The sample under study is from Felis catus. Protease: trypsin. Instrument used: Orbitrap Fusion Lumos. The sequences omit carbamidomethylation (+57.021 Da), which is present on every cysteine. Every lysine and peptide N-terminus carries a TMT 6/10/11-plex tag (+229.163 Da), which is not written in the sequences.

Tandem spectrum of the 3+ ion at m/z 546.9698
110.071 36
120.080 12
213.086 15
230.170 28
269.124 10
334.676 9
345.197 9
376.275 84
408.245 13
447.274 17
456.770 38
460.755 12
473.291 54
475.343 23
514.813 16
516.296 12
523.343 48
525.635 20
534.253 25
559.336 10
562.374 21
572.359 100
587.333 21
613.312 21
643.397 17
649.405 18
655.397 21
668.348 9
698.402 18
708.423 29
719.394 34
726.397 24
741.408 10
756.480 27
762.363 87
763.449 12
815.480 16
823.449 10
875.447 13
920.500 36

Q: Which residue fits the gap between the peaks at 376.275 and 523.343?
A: The difference is 147.068, which corresponds to phenylalanine (F), residue mass 147.068.

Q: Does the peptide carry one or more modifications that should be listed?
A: Yes. Modification list: oxidation on M5.

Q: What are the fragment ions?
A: 376.275 = y1+, 523.343 = y2+, 708.423 = y4+, 823.449 = y5+, 920.500 = y6+, 460.755 = y6++, 473.291 = b3+, 572.359 = b4+, 719.394 = b5+, 655.397 = b5-CH4SO+, 525.635 = parent-CH4SO+++, 213.086 = internal-PD, 120.080 = imm(F), 230.170 = tag ion

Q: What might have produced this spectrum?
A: ATAVM(+15.99)PDGQFK (secure, 99%)

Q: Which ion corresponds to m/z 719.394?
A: The ion b5+ gives the peak at m/z 719.394; it corresponds to the first 5 residues (ATAVM), charge 1+.

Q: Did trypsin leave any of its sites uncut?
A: There are none.